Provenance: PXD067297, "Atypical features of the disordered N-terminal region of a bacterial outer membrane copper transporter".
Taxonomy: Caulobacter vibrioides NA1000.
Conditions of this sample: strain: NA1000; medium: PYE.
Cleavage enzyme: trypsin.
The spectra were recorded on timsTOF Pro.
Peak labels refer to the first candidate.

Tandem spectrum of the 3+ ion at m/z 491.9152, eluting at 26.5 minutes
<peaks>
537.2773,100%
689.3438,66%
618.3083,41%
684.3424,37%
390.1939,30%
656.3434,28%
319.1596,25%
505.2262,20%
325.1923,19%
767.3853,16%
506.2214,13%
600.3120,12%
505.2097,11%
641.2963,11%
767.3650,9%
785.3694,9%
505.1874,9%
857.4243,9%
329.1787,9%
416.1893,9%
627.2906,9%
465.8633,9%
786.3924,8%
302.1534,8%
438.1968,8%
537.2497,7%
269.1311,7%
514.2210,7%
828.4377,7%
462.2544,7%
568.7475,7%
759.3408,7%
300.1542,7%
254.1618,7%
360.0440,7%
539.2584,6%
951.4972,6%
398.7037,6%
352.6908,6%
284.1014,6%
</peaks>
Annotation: 319.1596 = y3 +DGK | 390.1939 = y4 +A | 505.2262 = y5 +D | 618.3083 = y6 +I | 689.3438 = y7 +A | 254.1618 = b2 +RP | 325.1923 = b3 +A | 537.2773 = b5 +PD | 684.3424 = b6 +F | 767.3853 = b7-H2O | 951.4972 = b9-H2O | 627.2906 = b12-NH3 2+ | 300.1542 = internal-AID
Call: RPAPDFTAIDADGK (confidence 99%)
PTMs: none; Elemental formula: C64H100N18O22; Calculated mass: 1472.7260 Da; Intensity explained: 61%; Cleavages seen: 9 of 13; Specificity: one end was not made by the enzyme